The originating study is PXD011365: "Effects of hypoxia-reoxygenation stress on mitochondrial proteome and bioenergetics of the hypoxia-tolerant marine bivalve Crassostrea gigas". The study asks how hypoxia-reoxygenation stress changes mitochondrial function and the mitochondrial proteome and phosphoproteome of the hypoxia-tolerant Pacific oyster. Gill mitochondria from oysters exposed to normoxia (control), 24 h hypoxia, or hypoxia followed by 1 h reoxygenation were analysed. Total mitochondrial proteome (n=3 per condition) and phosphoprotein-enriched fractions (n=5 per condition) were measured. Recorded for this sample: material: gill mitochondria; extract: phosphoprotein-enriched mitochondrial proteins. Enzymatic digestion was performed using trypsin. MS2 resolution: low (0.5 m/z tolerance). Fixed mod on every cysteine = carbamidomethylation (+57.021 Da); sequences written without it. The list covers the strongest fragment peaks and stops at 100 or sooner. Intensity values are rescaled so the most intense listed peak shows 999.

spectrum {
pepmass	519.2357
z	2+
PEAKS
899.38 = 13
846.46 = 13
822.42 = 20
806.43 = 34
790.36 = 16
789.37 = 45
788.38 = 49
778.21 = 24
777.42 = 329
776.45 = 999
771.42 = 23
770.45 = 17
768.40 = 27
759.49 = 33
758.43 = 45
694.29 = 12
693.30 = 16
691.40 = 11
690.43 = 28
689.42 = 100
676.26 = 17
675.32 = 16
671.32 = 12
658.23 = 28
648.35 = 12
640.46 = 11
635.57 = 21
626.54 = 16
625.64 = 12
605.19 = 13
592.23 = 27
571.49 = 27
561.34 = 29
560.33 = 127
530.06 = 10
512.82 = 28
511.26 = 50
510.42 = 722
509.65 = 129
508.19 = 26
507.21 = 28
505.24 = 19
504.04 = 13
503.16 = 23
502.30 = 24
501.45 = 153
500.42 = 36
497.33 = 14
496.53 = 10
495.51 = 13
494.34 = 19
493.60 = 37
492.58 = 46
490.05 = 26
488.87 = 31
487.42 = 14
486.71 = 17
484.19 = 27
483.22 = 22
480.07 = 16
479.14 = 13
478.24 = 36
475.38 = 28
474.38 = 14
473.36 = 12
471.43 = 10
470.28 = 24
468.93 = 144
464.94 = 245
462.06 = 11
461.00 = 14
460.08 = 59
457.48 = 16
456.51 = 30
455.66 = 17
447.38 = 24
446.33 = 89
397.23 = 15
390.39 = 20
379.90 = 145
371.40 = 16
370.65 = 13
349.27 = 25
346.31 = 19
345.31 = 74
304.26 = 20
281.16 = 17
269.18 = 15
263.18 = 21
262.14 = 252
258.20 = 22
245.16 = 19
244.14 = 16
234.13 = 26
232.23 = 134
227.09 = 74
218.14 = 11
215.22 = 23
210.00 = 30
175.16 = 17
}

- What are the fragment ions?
  y2	232.23
y3	345.31
y4	446.33
y5	560.33
y6	689.42
y7	776.45
y8^2+	468.93
b2	262.14
b3	349.27
b4	478.24
b5	592.23
b7	806.43
y7-H2O	758.43
y7-H2O^2+	379.90
b7-H2O	788.38
a2	234.13
precursor-H2O^2+	510.42
y4 isotope	447.38
b4 isotope	479.14
y5 isotope	561.34
y6 isotope	690.43
y7 isotope	777.42

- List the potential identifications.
  1. TCSENTIGR [high]

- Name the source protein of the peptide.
  Histidine kinase/HSP90-like ATPase domain-containing protein (A0A8W8HTP1), residues 190 to 198 (shared; other genes: 5).

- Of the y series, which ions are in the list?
  y2, y3, y4, y5, y6, y7 and y8.